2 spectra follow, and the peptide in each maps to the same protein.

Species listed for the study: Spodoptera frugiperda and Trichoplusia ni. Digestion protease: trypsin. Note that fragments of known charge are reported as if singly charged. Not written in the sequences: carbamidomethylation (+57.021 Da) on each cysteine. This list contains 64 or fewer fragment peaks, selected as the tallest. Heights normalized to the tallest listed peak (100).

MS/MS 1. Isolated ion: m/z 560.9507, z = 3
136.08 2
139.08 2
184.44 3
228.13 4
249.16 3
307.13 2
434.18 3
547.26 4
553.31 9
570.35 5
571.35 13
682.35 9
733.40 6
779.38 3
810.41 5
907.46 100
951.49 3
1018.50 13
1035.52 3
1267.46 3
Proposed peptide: NTM(+15.99)AIVQPGAESYRK
Conf.: very strong, 99%
Alternatives: none in contention
Fragment annotation:
ion	m/z
y4	553.31
y5	682.35
y7	810.41
y8	907.46
y9	1035.52
b4	434.18
b5	547.26
y9-NH3	1018.50
internal-VQ	228.13
Imm-Y	136.08

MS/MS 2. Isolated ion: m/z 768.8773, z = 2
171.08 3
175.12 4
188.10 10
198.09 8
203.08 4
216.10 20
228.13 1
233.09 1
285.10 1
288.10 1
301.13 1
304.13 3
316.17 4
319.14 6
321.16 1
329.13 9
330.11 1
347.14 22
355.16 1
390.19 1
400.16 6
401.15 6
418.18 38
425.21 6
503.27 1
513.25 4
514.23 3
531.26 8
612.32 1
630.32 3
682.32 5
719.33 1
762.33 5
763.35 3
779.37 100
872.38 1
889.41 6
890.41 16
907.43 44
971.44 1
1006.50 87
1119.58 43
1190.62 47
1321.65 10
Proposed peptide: NTMAIVQPGAESYR
Conf.: very strong, 99%
Alternatives: none in contention
Fragment annotation:
ion	m/z
y1	175.12
y3	425.21
y6	682.32
y7	779.37
y7^2	390.19
y8	907.43
y9	1006.50
y10	1119.58
y11	1190.62
y12	1321.65
b2	216.10
b3	347.14
b4	418.18
b5	531.26
b6	630.32
y2-NH3	321.16
y8-H2O	889.41
y8-NH3	890.41
b2-H2O	198.09
b3-H2O	329.13
b3-NH3	330.11
b4-H2O	400.16
b4-NH3	401.15
b5-H2O	513.25
b5-NH3	514.23
b6-H2O	612.32
a2	188.10
a3	319.14
a5	503.27
internal-MA	203.08
internal-VQ	228.13
internal-TM	233.09
internal-TMA	304.13
internal-MAI	316.17
internal-PGAE	355.16

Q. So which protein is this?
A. Membrane-associated protein Hem (LOC113500624, A0A7E5W9A4, Trichoplusia ni).

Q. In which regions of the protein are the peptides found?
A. NTMAIVQPGAESYR (653-666), NTMAIVQPGAESYRK (653-667).

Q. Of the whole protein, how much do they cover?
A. They account for 15 of the protein's 1125 residues (1%).